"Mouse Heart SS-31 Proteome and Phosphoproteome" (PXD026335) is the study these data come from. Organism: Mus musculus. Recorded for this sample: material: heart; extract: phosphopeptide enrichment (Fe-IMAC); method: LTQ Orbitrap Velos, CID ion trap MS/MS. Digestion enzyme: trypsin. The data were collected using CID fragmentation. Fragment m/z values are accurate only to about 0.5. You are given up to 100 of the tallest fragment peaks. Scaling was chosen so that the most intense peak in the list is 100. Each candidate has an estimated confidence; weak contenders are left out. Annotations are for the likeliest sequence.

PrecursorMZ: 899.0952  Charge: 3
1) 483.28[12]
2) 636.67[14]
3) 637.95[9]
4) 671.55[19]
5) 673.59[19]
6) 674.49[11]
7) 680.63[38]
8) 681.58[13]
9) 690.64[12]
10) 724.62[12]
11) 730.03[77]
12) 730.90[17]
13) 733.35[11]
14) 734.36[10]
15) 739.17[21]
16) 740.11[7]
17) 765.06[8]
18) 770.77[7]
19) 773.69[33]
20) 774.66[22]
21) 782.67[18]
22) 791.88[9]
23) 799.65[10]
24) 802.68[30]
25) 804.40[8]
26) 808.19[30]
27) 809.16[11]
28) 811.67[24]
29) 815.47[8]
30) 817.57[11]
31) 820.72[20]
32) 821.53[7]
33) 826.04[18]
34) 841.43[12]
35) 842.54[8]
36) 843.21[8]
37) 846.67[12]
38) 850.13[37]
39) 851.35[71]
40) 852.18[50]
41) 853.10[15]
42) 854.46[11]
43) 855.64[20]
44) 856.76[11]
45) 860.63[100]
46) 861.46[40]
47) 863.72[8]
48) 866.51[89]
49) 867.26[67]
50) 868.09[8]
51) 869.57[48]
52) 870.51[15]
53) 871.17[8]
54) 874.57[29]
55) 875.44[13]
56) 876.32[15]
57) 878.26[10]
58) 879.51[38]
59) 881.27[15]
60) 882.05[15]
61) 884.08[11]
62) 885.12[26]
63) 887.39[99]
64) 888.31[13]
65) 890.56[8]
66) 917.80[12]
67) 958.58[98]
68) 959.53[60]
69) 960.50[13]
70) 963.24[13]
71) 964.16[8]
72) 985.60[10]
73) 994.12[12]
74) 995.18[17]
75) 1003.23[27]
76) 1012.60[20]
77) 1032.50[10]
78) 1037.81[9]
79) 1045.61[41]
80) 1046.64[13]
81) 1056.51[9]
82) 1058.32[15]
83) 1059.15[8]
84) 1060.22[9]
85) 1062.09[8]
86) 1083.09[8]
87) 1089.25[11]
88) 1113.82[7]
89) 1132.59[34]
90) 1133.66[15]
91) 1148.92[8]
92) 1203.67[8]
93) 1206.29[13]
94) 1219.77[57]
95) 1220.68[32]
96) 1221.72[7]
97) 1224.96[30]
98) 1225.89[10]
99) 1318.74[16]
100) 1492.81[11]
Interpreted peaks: 958.58 -> y9, 1045.61 -> y10, 1132.59 -> y11, 1219.77 -> y12, 1318.74 -> y13, 1492.81 -> y15, 1058.32 -> y21 2+, 1206.29 -> y23 2+, 804.40 -> y23 3+, 815.47 -> b6, 1203.67 -> b10, 739.17 -> b13 2+, 826.04 -> b15 2+, 869.57 -> b16 2+, 1224.96 -> b23 2+, 1113.82 -> y22-H2O 2+, 483.28 -> b4-H3PO4, 730.03 -> b13-H2O 2+, 820.72 -> b16-H3PO4 2+, 860.63 -> b16-H2O 2+, 963.24 -> b19-H3PO4 2+, 1062.09 -> b21-H3PO4 2+, 673.59 -> y6 or y20 3+, 782.67 -> y16 2+ or b14 2+, 866.51 -> prec-H3PO4 3+, 959.53 -> y9 iso1, 1046.64 -> y10 iso1, 1133.66 -> y11 iso1, 1220.68 -> y12 iso1
Candidate peptides:
1. RQS(+79.97)EPHGLFASSVSSSPSTPTQVTK 0.75
2. RQSEPHGLFAS(+79.97)SVSSSPSTPTQVTK 0.15
3. RQSEPHGLFASS(+79.97)VSSSPSTPTQVTK 0.10
The fragments leave the site open.
Protein match: Protein kinase, AMP-activated, gamma 2 non-catalytic subunit (Prkag2, Q8BIQ9) | Location: 23-47